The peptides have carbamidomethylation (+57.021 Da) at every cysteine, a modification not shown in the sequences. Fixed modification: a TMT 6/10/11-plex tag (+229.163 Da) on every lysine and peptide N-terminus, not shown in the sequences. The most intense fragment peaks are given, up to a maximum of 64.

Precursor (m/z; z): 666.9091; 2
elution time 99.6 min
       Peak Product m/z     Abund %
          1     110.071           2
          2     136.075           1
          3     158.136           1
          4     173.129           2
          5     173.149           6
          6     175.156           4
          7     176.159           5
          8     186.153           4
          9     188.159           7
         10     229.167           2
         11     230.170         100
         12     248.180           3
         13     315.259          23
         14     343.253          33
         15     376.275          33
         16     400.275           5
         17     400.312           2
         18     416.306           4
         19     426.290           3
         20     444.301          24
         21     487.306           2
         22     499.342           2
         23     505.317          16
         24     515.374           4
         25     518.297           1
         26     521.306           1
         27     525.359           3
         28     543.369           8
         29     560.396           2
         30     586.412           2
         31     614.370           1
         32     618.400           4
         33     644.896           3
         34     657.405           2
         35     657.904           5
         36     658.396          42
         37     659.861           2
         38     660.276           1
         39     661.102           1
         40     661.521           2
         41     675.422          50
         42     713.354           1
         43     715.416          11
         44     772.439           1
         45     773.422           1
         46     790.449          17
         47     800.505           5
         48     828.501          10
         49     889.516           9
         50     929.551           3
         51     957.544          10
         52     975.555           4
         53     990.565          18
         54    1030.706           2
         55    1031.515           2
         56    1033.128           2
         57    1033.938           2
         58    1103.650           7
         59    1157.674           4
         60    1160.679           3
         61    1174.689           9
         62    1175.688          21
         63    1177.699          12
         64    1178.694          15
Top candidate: LTVDGLEK - 99%
Formula: C54[13C]8H107N11[15N]2O18
Calculated monoisotopic mass: 1331.8066 Da
Precursor mass error: -2.2 ppm
Explained intensity: 75%
Protein's organism: Mus musculus
Measured neutral mass: 1331.804 Da
Ions assigned:
230.170  cleaved tag
675.422  y(4)
658.396  b(4)
376.275  y(1)
343.253  b(1)
444.301  b(2)
315.259  a(1)
990.565  y(7)
790.449  y(5)
505.317  y(2)
715.416  b(5)
957.544  b(7)
828.501  b(6)
889.516  y(6)
543.369  b(3)
800.505  a(6)
657.904  parent-H2O++
618.400  y(3)
416.306  a(2)
515.374  a(3)
426.290  b(2)-H2O
525.359  b(3)-H2O
929.551  a(7)
487.306  y(2)-H2O
772.439  y(5)-H2O
773.422  y(5)-NH3

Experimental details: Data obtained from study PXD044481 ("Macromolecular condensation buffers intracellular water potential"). Organism: Mus musculus. Recorded for this sample: material: primary lung fibroblasts; tmt channels: control, hypoosmotic, hyperosmotic, low temperature, high temperature (duplicates) mixed in one run. Digestion: trypsin. The measurements used Q Exactive as the mass spectrometer and HCD for fragmentation.